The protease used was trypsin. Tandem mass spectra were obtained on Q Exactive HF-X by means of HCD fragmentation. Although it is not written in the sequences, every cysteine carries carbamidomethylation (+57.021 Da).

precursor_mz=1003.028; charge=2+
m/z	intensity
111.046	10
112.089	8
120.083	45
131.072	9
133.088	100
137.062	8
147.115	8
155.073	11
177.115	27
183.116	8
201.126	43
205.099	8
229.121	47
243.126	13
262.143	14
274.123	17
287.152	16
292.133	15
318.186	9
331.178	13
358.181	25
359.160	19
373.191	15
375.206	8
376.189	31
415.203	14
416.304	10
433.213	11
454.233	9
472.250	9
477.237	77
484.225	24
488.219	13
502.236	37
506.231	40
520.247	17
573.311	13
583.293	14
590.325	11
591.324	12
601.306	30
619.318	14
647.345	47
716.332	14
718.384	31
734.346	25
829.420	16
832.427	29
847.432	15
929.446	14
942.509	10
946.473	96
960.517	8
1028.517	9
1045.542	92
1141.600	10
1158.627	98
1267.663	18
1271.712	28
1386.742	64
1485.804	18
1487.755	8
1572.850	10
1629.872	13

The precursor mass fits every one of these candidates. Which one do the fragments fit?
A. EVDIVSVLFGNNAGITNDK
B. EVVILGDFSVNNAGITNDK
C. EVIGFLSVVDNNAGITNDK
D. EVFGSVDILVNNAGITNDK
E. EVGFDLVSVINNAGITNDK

Choose D, EVFGSVDILVNNAGITNDK.

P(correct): 99%
Marked peaks:
| m/z | ion |
|---|---|
| 120.083 | imm F |
| 147.115 | y1 |
| 201.126 | a2 |
| 205.099 | int FG |
| 229.121 | b2 |
| 262.143 | y2 |
| 274.123 | int FGS-H2O |
| 292.133 | int FGS |
| 358.181 | b3-H2O |
| 359.160 | y3-NH3 |
| 376.189 | b3 |
| 415.203 | b4-H2O |
| 433.213 | b4 |
| 477.237 | y4 |
| 502.236 | b5-H2O |
| 520.247 | b5 |
| 590.325 | y5 |
| 591.324 | a6 |
| 601.306 | b6-H2O |
| 619.318 | b6 |
| 647.345 | y6 |
| 716.332 | b7-H2O |
| 718.384 | y7 |
| 734.346 | b7 |
| 829.420 | b8-H2O |
| 832.427 | y8 |
| 847.432 | b8 |
| 929.446 | y9-NH3 |
| 942.509 | b9-H2O |
| 946.473 | y9 |
| 960.517 | b9 |
| 1028.517 | y10-NH3 |
| 1045.542 | y10 |
| 1141.600 | y11-NH3 |
| 1158.627 | y11 |
| 1271.712 | y12 |
| 1386.742 | y13 |
| 1485.804 | y14 |
| 1572.850 | y15 |
| 1629.872 | b16 |